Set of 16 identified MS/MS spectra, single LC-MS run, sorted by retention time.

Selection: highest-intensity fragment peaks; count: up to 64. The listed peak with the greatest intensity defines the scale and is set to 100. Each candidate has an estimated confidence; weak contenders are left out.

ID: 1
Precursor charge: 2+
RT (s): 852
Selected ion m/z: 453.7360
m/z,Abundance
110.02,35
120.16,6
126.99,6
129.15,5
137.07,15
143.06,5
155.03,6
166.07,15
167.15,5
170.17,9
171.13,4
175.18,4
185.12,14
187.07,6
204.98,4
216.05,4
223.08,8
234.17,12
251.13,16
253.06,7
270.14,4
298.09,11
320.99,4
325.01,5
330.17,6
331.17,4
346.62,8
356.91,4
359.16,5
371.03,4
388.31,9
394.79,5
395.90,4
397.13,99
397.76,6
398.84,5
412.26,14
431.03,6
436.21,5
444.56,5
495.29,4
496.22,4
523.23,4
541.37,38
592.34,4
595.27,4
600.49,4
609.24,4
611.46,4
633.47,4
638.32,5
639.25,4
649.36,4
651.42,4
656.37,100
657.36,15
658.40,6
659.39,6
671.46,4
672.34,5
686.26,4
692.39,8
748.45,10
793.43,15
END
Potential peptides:
1. IHDENLR[Label:13C(6)15N(4)] [99%]
Monoisotopic mass: 905.4594 Da | Matched intensity: 61%
Annotated peaks:
  656.37 y5
  397.13 y6 2+
  541.37 y4
  110.02 Imm-H
  251.13 b2
  657.36 y5 isotope
  793.43 y6
  412.26 y3
  185.12 y1
  234.17 b2-NH3
  298.09 y2
  388.31 y6-H2O 2+
  223.08 a2
  638.32 y5-H2O
  495.29 b4
  609.24 b5
  592.34 b5-NH3

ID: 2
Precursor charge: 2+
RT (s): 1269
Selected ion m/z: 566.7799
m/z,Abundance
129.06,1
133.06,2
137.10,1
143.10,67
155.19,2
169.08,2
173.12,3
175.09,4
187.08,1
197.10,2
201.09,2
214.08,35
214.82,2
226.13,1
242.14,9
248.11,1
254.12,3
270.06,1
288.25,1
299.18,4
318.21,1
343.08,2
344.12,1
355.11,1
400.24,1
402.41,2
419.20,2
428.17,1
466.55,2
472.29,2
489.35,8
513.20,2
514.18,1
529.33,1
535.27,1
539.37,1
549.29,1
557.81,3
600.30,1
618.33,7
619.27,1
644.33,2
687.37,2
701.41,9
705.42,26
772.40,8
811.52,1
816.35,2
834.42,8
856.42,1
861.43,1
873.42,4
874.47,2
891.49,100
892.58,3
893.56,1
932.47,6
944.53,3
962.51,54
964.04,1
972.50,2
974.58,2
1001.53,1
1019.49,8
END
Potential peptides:
1. ISC[Carbamidomethyl]AGPQTYK[Label:13C(6)15N(2)] [90%]
Monoisotopic mass: 1131.5474 Da | Matched intensity: 12%
Annotated peaks:
  701.41 y6
  772.40 y7
  489.35 b5
  1019.49 y9
  932.47 y8
  557.81 parent-H2O 2+
  173.12 a2
  201.09 b2
  644.33 y5
  419.20 y3

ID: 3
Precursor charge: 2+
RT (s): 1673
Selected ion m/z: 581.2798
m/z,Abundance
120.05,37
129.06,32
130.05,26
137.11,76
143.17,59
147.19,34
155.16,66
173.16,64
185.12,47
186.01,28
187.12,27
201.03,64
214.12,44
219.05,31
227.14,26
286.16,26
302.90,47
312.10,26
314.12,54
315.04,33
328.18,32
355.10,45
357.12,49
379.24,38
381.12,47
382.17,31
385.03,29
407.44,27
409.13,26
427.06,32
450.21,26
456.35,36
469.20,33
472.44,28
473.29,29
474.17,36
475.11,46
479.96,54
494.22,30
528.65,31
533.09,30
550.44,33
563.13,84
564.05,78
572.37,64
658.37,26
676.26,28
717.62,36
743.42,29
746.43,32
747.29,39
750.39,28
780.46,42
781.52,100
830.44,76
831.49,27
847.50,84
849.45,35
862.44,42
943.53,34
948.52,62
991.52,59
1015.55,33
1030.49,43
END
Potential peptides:
1. MSISEGTVSDK[Label:13C(6)15N(2)] [99%]
Monoisotopic mass: 1160.5475 Da | Matched intensity: 25%
Annotated peaks:
  830.44 y8
  137.11 y1-H2O
  155.16 y1
  201.03 b2-H2O
  572.37 parent-H2O 2+
  314.12 b3-H2O
  357.12 y3
  1030.49 y10
  456.35 y4
  943.53 y9
  219.05 b2
  743.42 y7
  472.44 y9 2+
  831.49 y8 isotope

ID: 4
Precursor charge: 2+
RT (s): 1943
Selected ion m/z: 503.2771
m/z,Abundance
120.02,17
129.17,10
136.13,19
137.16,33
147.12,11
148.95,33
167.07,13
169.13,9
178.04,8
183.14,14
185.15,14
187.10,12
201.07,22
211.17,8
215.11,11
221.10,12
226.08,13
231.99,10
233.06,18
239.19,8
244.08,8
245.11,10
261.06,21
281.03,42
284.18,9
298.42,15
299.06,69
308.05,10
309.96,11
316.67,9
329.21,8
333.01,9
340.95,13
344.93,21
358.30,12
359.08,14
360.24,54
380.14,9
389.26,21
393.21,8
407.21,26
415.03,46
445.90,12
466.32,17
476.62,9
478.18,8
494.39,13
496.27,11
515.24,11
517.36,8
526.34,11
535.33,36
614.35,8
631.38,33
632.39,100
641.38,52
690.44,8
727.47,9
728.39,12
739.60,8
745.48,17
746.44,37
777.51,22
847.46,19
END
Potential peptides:
1. YPIPPPDAK[Label:13C(6)15N(2)] [99%]
Monoisotopic mass: 1004.5422 Da | Matched intensity: 22%
Annotated peaks:
  632.39 y6
  535.33 y5
  137.16 y1-H2O
  261.06 b2
  233.06 a2
  745.48 y7
  494.39 parent-H2O 2+
  226.08 y2
  727.47 y7-H2O
  517.36 y5-H2O

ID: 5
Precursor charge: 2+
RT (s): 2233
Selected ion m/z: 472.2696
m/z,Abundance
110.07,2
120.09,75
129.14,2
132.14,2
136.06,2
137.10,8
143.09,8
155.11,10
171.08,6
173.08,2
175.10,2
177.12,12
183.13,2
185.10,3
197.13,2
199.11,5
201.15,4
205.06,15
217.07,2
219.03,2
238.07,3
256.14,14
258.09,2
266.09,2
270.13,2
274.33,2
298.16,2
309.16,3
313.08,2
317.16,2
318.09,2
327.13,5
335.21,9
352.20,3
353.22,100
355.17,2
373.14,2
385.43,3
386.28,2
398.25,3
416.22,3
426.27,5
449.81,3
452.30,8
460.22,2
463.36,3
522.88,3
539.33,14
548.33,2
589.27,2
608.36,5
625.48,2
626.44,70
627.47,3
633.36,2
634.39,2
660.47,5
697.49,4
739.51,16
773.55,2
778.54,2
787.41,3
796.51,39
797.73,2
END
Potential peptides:
1. FGISSVPTK[Label:13C(6)15N(2)] [99%]
Monoisotopic mass: 942.5266 Da | Matched intensity: 62%
Annotated peaks:
  353.22 y3
  626.44 y6
  796.51 y8
  739.51 y7
  205.06 b2
  539.33 y5
  256.14 y2
  177.12 a2
  155.11 y1
  335.21 y3-H2O
  452.30 y4
  137.10 y1-H2O
  608.36 y6-H2O
  463.36 parent-H2O 2+
  627.47 y6 isotope
  778.54 y8-H2O
  270.13 y5 2+

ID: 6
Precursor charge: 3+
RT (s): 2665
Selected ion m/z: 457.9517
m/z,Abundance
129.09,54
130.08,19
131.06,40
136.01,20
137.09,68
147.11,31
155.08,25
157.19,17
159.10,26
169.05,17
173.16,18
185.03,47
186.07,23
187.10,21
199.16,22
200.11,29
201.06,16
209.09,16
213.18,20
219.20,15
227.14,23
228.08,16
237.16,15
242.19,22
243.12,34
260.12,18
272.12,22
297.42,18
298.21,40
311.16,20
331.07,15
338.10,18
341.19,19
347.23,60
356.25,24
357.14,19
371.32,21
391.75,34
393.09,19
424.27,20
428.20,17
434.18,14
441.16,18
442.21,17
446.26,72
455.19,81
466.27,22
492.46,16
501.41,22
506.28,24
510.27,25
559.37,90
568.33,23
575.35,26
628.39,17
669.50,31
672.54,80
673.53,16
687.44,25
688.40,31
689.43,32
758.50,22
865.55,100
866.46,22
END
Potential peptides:
1. SALVK[Label:13C(6)15N(2)]PVTINVGR[Label:13C(6)15N(4)] [99%]
Monoisotopic mass: 1370.8365 Da | Matched intensity: 26%
Annotated peaks:
  865.55 y8
  455.19 y4
  185.03 y1
  131.06 a2
  669.50 y6
  159.10 b2
  568.33 y5
  242.19 y2
  272.12 b3
  501.41 y9 2+
  866.46 y8 isotope
  371.32 b4
  341.19 y3

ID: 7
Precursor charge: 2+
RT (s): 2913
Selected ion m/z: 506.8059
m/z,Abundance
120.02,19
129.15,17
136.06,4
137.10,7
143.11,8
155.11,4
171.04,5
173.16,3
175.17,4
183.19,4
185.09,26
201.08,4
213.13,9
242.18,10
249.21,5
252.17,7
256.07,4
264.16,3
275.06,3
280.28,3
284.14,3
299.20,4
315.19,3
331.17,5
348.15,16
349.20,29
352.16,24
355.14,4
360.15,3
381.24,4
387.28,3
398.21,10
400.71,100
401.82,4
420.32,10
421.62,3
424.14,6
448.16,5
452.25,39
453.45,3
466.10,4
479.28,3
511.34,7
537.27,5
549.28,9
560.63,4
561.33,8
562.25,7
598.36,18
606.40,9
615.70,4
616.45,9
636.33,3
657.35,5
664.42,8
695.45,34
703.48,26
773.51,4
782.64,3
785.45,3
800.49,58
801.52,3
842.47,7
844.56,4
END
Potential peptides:
1. IVPPWAPPK[Label:13C(6)15N(2)] [99%]
Monoisotopic mass: 1011.5997 Da | Matched intensity: 48%
Annotated peaks:
  400.71 y7 2+
  800.49 y7
  349.20 y3
  185.09 a2
  703.48 y6
  352.16 y6 2+
  420.32 y4
  213.13 b2
  606.40 y5
  664.42 b6
  252.17 y2
  137.10 y1-H2O
  155.11 y1
  801.52 y7 isotope

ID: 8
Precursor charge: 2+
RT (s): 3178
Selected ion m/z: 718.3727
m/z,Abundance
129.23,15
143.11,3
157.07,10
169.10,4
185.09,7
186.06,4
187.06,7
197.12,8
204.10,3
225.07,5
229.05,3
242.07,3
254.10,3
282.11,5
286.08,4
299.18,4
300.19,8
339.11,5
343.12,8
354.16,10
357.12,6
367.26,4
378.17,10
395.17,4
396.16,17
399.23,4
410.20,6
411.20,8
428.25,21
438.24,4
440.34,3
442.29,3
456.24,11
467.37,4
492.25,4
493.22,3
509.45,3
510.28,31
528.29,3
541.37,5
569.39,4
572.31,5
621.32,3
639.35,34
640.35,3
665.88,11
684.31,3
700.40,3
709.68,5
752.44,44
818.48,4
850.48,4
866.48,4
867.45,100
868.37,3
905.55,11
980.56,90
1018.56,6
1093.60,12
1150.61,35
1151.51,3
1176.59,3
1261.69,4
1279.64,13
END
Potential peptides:
1. GVEGLIDIENPNR[Label:13C(6)15N(4)] [99%]
Monoisotopic mass: 1434.7342 Da | Matched intensity: 75%
Annotated peaks:
  867.45 y7
  980.56 y8
  752.44 y6
  1150.61 y10
  639.35 y5
  510.28 y4
  428.25 a5
  396.16 y3
  129.23 a2
  1279.64 y11
  1093.60 y9
  456.24 b5
  378.17 y3-H2O
  157.07 b2
  343.12 b4
  185.09 y1
  282.11 y2-NH3
  541.37 a6
  492.25 y4-H2O
  1261.69 y11-H2O
  569.39 b6
  299.18 y2
  438.24 b5-H2O
  850.48 y7-NH3
  286.08 b3
  868.37 y7 isotope
  1151.51 y10 isotope
  684.31 b7
  621.32 y5-H2O

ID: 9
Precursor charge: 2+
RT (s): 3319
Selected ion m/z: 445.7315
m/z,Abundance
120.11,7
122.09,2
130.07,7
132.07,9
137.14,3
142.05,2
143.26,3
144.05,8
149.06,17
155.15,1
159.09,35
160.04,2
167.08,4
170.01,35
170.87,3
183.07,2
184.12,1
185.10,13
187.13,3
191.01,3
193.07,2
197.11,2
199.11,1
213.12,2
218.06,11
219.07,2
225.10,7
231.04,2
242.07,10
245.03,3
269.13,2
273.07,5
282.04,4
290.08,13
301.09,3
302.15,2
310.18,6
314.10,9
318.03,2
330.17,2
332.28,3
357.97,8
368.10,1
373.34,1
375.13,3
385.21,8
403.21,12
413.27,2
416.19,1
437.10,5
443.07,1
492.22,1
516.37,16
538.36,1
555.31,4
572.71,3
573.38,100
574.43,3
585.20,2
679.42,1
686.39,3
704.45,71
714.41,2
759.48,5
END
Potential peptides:
1. WMGIAFR[Label:13C(6)15N(4)] [99%]
Monoisotopic mass: 889.4508 Da | Matched intensity: 50%
Annotated peaks:
  573.38 y5
  704.45 y6
  516.37 y4
  290.08 a2
  185.10 y1
  403.21 y3
  314.10 y2-H2O
  120.11 Imm-F
  574.43 y5 isotope
  686.39 y6-H2O
  332.28 y2
  375.13 b3

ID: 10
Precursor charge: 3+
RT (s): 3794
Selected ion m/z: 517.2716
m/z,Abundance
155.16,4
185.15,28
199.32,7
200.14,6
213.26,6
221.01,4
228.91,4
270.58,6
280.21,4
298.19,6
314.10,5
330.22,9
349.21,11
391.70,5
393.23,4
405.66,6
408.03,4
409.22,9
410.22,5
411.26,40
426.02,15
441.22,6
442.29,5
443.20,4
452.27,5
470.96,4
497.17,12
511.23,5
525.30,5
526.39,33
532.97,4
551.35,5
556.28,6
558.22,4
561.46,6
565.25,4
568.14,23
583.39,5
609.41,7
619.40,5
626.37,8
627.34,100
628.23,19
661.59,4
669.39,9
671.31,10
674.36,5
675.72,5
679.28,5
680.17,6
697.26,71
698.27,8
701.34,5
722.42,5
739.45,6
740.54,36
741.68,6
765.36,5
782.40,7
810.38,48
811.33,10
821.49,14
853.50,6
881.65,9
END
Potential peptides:
1. C[Carbamidomethyl]QHAAEIITDLLR[Label:13C(6)15N(4)] [99%]
Monoisotopic mass: 1548.7958 Da | Matched intensity: 66%
Annotated peaks:
  627.34 y5
  697.26 b6
  810.38 b7
  411.26 y3
  740.54 y6
  526.39 y4
  185.15 y1
  568.14 b5
  628.23 y5 isotope
  426.02 b3
  497.17 b4
  349.21 b6 2+
  811.33 b7 isotope
  698.27 b6 isotope
  853.50 y7
  405.66 b7 2+
  298.19 y2
  741.68 y6 isotope
  679.28 b6-H2O
  393.23 y3-H2O
  280.21 y2-H2O

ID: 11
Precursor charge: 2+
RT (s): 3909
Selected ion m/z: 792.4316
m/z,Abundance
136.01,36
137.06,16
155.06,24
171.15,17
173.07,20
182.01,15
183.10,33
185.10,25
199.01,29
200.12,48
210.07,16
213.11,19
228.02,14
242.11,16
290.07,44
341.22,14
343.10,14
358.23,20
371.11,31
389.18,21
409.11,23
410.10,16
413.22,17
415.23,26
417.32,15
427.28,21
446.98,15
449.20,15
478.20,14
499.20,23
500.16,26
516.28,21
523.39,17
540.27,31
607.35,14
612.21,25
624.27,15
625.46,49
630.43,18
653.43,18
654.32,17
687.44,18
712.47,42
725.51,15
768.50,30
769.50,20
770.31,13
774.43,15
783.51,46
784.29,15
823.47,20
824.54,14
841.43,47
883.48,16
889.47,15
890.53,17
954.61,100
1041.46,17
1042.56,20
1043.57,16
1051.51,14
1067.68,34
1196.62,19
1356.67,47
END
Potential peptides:
1. QVC[Carbamidomethyl]EIIESPLFLK[Label:13C(6)15N(2)] [99%]
Monoisotopic mass: 1582.8520 Da | Matched intensity: 44%
Annotated peaks:
  954.61 y8
  625.46 y5
  200.12 a2
  1356.67 y11
  841.43 y7
  783.51 parent-H2O 2+
  712.47 y6
  1067.68 y9
  371.11 b3-NH3
  415.23 y3
  500.16 b4-NH3
  612.21 b5-H2O
  155.06 y1
  499.20 b4-H2O
  823.47 y7-H2O
  1196.62 y10
  210.07 b2-H2O
  607.35 y5-H2O
  228.02 b2
  824.54 y7-H2O isotope

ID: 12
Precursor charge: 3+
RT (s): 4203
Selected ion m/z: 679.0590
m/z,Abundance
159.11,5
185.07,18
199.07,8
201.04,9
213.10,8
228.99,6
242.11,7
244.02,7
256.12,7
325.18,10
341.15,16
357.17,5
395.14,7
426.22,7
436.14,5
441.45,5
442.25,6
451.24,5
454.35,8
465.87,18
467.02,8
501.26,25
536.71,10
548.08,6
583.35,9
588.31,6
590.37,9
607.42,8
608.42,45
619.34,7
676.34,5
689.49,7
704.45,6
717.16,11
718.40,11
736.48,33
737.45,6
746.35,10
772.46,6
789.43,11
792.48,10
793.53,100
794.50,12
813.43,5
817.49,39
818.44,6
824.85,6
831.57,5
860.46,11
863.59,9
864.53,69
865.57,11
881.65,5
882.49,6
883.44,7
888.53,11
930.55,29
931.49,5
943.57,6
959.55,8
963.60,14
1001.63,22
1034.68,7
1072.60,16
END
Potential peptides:
1. LVQIEYALAAVAGGAPSVGIK[Label:13C(6)15N(2)] [99%]
Monoisotopic mass: 2034.1605 Da | Matched intensity: 63%
Annotated peaks:
  793.53 y9
  864.53 y10
  608.42 y6
  817.49 b7
  736.48 y8
  930.55 b8
  1001.63 b9
  465.87 b8 2+
  1072.60 b10
  341.15 b3
  963.60 y11
  794.50 y9 isotope
  789.43 a7
  865.57 y10 isotope
  325.18 y3
  746.35 b6
  536.71 b10 2+
  590.37 y6-H2O
  583.35 b5
  454.35 b4
  213.10 b2
  1034.68 y12
  818.44 b7 isotope
  737.45 y8 isotope
  931.49 b8 isotope

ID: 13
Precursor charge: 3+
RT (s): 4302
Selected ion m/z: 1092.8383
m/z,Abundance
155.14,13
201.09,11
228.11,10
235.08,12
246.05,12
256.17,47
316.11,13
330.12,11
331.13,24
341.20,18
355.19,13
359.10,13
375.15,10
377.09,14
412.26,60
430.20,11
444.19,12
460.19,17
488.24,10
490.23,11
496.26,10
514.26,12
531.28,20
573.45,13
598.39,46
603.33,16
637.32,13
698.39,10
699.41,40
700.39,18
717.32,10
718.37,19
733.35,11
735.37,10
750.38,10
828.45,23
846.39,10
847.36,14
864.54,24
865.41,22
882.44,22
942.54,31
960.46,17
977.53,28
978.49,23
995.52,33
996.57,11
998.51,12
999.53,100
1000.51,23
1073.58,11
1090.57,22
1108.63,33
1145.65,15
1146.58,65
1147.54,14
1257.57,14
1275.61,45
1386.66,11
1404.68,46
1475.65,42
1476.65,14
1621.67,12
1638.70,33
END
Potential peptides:
1. SGTIFDNFLITNDEAYAEEFGNETWGVTK[Label:13C(6)15N(2)] [99%]
Monoisotopic mass: 3275.5026 Da | Matched intensity: 70%
Annotated peaks:
  999.53 y9
  1146.58 y10
  412.26 y4
  256.17 y2
  1404.68 y12
  598.39 y5
  1275.61 y11
  1475.65 y13
  699.41 y6
  995.52 b9
  1638.70 y14 or b15
  1108.63 b10
  942.54 y8
  977.53 b9-H2O or y17 2+
  1000.51 y9 isotope
  828.45 y7
  882.44 b8
  1090.57 b10-H2O
  718.37 b7-NH3
  700.39 y6 isotope
  341.20 b4-H2O
  603.33 b6-H2O
  1476.65 y13 isotope
  1147.54 y10 isotope
  1257.57 y11-H2O
  355.19 y3
  359.10 b4
  155.14 y1
  246.05 b3
  996.57 b9 isotope
  846.39 y15-H2O 2+
  717.32 b7-H2O
  735.37 b7
  228.11 b3-H2O
  488.24 b5-H2O

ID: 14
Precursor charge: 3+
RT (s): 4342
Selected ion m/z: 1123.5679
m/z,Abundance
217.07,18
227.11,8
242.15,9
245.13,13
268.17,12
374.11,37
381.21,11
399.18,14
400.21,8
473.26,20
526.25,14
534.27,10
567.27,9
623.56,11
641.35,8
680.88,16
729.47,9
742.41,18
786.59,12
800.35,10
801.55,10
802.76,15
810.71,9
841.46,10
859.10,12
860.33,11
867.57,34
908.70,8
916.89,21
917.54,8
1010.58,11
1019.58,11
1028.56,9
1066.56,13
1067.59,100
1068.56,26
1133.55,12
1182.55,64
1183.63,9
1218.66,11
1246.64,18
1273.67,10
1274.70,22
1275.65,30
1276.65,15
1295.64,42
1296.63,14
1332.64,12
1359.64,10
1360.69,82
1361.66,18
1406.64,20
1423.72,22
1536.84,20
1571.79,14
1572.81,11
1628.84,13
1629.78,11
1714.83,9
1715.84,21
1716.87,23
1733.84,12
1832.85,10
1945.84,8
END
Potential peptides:
1. LTR[Label:13C(6)15N(4)]PGSSYFNLNPFEVLQIDPEVTDEEIK[Label:13C(6)15N(2)] [99%]
Monoisotopic mass: 3367.6943 Da | Matched intensity: 64%
Annotated peaks:
  1067.59 y9
  1360.69 b12
  1182.55 y10
  1295.64 y11
  867.57 b15 2+
  1068.56 y9 isotope
  1716.87 b15-H2O isotope
  1423.72 y12
  916.89 b16 2+
  1715.84 b15-H2O
  1536.84 y13
  1406.64 y12-NH3
  1246.64 b11
  1361.66 b12 isotope
  742.41 y6
  680.88 b12 2+
  802.76 b14 2+
  1296.63 y11 isotope
  526.25 y4
  1133.55 b10
  268.17 y2
  1733.84 b15
  1218.66 a11
  381.21 b3
  1019.58 b9
  841.46 y7
  1832.85 b16
  534.27 y9 2+
  1183.63 y10 isotope
  729.47 b13 2+
  1028.56 b18-H2O 2+
  567.27 b10 2+
  641.35 y5

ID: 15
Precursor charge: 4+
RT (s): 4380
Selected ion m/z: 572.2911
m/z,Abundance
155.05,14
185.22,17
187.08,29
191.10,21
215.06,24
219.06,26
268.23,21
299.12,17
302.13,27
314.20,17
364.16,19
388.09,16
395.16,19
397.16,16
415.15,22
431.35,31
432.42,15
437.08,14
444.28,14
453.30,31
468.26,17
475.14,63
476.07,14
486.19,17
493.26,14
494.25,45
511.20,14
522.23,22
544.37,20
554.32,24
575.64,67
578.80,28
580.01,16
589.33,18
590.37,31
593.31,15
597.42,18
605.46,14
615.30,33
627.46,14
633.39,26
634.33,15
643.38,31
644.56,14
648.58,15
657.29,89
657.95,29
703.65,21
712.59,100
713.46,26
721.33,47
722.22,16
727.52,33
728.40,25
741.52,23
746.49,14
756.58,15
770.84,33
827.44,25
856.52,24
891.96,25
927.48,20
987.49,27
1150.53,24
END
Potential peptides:
1. FATLAELVQYYMEHHGQLK[Label:13C(6)15N(2)] [99%]
Monoisotopic mass: 2285.1394 Da | Matched intensity: 43%
Annotated peaks:
  657.29 y10 2+
  575.64 y9 2+
  721.33 y11 2+
  494.25 y8 2+
  770.84 y12 2+
  615.30 b6-H2O
  727.52 y6
  453.30 y4
  590.37 y5
  987.49 y8
  302.13 b3-H2O
  219.06 b2
  633.39 b6
  891.96 y14 2+
  827.44 y13 2+ or b8-H2O
  1150.53 y9
  856.52 y7
  268.23 y2
  191.10 a2
  927.48 y15 2+
  746.49 b7
  155.05 y1

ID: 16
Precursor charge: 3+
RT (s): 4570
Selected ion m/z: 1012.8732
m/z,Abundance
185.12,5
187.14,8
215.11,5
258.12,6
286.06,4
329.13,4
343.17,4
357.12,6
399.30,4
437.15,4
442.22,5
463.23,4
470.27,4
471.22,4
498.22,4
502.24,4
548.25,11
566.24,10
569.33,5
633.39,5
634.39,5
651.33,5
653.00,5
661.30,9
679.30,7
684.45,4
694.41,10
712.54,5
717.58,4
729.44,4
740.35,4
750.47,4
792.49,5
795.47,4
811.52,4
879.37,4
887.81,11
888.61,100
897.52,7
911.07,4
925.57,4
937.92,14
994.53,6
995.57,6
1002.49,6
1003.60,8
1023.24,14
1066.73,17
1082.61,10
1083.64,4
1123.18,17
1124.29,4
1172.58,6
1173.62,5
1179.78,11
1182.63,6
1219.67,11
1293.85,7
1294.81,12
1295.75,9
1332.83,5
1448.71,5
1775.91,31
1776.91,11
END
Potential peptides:
1. ESSFDIILSGLVPGSTTLHSAEILAEIAR[Label:13C(6)15N(4)] [99%]
Monoisotopic mass: 3035.6055 Da | Matched intensity: 62%
Annotated peaks:
  888.61 y17 2+
  1775.91 y17
  1123.18 y22 2+
  1066.73 y21 2+
  937.92 y18 2+
  1023.24 y20 2+
  1179.78 y23 2+
  1776.91 y17 isotope
  548.25 b5-H2O
  1219.67 y11
  566.24 b5
  1082.61 y10
  661.30 b6-H2O
  1293.85 y25 2+
  679.30 b6
  995.57 y9
  994.53 y19 2+
  651.33 a6
  792.49 b7
  185.12 y1
  1332.83 y12
  569.33 y5
  286.06 b3-H2O
  811.52 y15 2+
  795.47 y7
  1083.64 y10 isotope
  717.58 y13 2+

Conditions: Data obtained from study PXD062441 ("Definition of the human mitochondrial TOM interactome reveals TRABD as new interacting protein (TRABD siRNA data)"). The specimen is from Homo sapiens. The sample: strain: HEK293 Flp-In T-REx; material: whole cell lysate; medium: SILAC DMEM high glucose with 10% dialyzed FBS; time: 72 h after siRNA transfection; silac mix: TRABD siRNA versus non-targeting siRNA. Proteolysis was carried out with trypsin. Measured on Orbitrap Ascend (HCD). The fragment scans are low resolution (about ±0.5 m/z).